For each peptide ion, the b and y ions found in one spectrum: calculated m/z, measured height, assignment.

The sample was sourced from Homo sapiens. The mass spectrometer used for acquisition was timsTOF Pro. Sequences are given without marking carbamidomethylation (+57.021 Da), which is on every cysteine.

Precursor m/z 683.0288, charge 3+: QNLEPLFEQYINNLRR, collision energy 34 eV
243.109=32% [b2]
356.193=31% [b3]
444.304=17% [y3]
474.772=36% [y7++]
485.235=33% [b4]
538.802=36% [y8++]
603.323=62% [y9++]
676.857=39% [y10++]
695.372=21% [b6]
733.399=29% [y11++]
781.926=100% [y12++]
846.447=95% [y13++]
902.989=71% [y14++]
948.537=5% [y7]
960.010=30% [y15++]
1205.639=26% [y9]
1352.707=5% [y10]

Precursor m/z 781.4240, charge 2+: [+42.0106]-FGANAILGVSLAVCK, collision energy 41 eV
247.108=13% [b2]
307.143=27% [y2]
318.145=23% [b3]
406.212=21% [y3]
432.188=100% [b4]
477.249=26% [y4]
503.225=79% [b5]
590.333=15% [y5]
616.309=29% [b6]
677.365=41% [y6]
729.393=19% [b7]
776.433=8% [y7]
786.414=2% [b8]
833.455=35% [y8]
885.483=11% [b9]
946.539=27% [y9]
972.515=9% [b10]
1059.623=15% [y10]
1130.660=7% [y11]
1244.703=9% [y12]
1255.704=14% [b13]

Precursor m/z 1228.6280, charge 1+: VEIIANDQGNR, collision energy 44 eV
346.183=100% [y3]
474.242=77% [y4]
703.312=71% [y6]
774.349=53% [y7]
887.433=12% [y8]
940.473=86% [b9]
1000.517=12% [y9]
1054.516=29% [b10]

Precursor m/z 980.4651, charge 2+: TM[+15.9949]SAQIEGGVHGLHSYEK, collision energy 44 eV
249.090=75% [b2]
336.122=84% [b3]
407.159=85% [b4]
439.219=70% [y3]
526.251=84% [y4]
535.218=84% [b5]
648.302=67% [b6]
663.310=69% [y5]
777.345=15% [b7]
833.415=29% [y7]
891.388=27% [b9]
970.474=45% [y8]
1069.542=14% [y9]
1126.564=59% [y10]
1127.515=90% [b11]
1183.585=26% [y11]
1184.536=73% [b12]
1312.628=100% [y12]
1425.712=51% [y13]